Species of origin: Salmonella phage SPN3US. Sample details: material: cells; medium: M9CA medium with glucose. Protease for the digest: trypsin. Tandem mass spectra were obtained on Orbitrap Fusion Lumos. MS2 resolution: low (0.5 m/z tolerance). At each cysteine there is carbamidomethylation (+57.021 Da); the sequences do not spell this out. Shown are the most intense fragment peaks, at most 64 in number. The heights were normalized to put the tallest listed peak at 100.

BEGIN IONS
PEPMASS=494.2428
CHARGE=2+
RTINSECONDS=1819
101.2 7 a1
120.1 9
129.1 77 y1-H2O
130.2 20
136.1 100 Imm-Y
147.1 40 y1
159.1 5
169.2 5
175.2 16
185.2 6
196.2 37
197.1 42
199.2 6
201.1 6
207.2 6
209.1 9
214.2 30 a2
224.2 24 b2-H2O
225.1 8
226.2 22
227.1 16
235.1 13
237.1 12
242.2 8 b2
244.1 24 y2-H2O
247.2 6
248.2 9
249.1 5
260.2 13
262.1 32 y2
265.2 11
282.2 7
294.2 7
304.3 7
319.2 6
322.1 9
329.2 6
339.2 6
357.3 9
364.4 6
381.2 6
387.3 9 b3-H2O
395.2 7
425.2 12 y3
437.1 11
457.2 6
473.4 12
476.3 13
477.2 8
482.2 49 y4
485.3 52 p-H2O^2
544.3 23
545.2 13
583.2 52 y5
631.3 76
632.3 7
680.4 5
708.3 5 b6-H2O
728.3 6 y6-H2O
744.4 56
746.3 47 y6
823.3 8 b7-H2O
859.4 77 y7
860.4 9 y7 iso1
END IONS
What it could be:
#1 QLYTGYDK (firm)
Monoisotopic mass: 986.4709 Da; Error: +0.1 ppm; Order taken from the database: none